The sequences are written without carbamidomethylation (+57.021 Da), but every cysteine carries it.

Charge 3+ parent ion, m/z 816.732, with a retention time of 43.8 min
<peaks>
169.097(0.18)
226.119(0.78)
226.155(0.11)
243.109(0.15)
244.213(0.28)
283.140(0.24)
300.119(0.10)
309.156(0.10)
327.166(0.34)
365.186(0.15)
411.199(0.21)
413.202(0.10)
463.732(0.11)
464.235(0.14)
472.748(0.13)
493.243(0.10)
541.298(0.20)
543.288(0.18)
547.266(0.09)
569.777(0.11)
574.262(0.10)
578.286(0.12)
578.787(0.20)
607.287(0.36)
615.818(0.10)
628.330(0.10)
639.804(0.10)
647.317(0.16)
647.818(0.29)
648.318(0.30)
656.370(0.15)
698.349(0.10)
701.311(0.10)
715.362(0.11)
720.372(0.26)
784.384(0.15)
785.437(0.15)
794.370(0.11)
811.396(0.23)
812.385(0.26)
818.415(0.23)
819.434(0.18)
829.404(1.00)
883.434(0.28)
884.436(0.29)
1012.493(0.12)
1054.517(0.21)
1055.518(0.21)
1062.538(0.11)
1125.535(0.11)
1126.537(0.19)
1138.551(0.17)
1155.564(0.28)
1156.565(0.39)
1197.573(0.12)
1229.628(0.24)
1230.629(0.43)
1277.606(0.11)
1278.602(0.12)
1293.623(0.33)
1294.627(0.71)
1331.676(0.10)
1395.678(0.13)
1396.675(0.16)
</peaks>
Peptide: KPSDISSNPQTPANQYINQM[Oxidation]AK
Match probability: 99%
Also possible: none found
Modifications: oxidation on M20 | Monoisotopic mass: 2447.1751 Da | Intensity explained: 55% | Protein match: Protein transport protein Sec24, putative (EHI_048310, A0A8U0WPL7) | Position in protein: 426-447 | Taxon: Entamoeba histolytica
Peak assignments:
226.155  b2
283.140  int. PAN
300.119  int. PSD
309.156  int. PQT-H2O
327.166  int. PQT
365.186  y3
411.199  int. PANQ
413.202  int. PSDI
463.732  b9²⁺
493.243  y4
541.298  b5
543.288  y5-CH4SO
569.777  b11-NH3²⁺
574.262  int. PANQY
578.286  b11²⁺
607.287  y5
628.330  b6
647.317  y11²⁺
656.370  y6-CH4SO
715.362  b7
720.372  y6
811.396  b8-H2O
812.385  b8-NH3
819.434  y7-CH4SO
829.404  b8
883.434  y7
884.436  y7+i
1054.517  b10
1055.518  b10+i
1125.535  y9
1155.564  b11
1156.565  b11+i
1229.628  y11-CH4SO
1293.623  y11

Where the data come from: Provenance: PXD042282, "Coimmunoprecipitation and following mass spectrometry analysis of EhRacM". The biological source of the sample is Entamoeba histolytica HM-1:IMSS. Experimental condition: strain: HM-1:IMSS; material: trophozoites; genotype: HA-EhRacM overexpression; treatment: DSP crosslinking; medium: BIS medium; extract: anti-HA co-immunoprecipitation eluate. The digesting enzyme was trypsin. The spectra were recorded on Orbitrap Fusion Lumos.